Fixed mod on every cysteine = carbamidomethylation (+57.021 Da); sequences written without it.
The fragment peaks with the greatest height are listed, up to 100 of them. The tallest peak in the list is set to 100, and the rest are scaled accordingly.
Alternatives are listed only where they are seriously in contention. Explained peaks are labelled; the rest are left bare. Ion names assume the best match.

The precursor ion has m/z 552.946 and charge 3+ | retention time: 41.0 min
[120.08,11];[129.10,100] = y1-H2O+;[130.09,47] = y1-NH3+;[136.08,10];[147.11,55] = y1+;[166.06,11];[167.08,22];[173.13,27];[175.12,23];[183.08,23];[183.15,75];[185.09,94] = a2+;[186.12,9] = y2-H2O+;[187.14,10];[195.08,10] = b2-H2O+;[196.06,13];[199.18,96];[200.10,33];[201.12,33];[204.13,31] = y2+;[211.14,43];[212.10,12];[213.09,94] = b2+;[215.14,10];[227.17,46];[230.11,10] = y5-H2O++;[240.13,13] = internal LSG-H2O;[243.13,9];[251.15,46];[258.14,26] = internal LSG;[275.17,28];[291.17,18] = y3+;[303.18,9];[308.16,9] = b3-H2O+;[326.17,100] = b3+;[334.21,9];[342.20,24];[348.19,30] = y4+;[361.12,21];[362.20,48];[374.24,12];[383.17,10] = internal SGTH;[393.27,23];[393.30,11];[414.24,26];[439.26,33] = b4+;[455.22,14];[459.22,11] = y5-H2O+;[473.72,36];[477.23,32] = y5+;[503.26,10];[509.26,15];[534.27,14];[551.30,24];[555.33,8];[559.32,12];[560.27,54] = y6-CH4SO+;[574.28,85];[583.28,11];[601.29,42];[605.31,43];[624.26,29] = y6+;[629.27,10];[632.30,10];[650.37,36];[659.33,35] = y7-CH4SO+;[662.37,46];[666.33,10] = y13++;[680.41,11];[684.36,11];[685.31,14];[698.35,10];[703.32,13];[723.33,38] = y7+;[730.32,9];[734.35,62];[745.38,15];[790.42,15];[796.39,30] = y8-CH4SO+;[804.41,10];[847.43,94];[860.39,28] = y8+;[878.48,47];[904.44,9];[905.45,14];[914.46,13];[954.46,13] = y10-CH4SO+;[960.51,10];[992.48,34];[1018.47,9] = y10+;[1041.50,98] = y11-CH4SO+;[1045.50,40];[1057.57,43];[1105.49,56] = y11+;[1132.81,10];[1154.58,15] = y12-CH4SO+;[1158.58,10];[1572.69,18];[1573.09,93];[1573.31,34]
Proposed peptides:
1. DPILLSGTHVM[+15.9949]EGSGK [very high, 99%]
Formula: C70H117N19O25S
Calculated mass: 1655.8189 Da
Share of listed intensity explained: 39%
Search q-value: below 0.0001
Order not fixed by the main ion series: D1-P2, G7-T8
Likely also present: LLDIVHPAAR [z=2] - 175.12 = y1+ | 227.17 = b2+ | 342.20 = b3+ | 414.24 = y4+ | 551.30 = y5+ | 650.37 = y6+ | 878.48 = y8+

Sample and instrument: Sample source (organism): Schistosoma mansoni. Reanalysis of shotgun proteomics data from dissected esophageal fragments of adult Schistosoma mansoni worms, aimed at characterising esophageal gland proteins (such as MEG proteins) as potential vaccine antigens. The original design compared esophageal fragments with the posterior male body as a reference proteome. Conditions of this sample: material: esophageal fragment of adult worm; time: adult, 45 days after mouse infection. The digesting enzyme was trypsin. Mass spectrometer used: Q Exactive HF.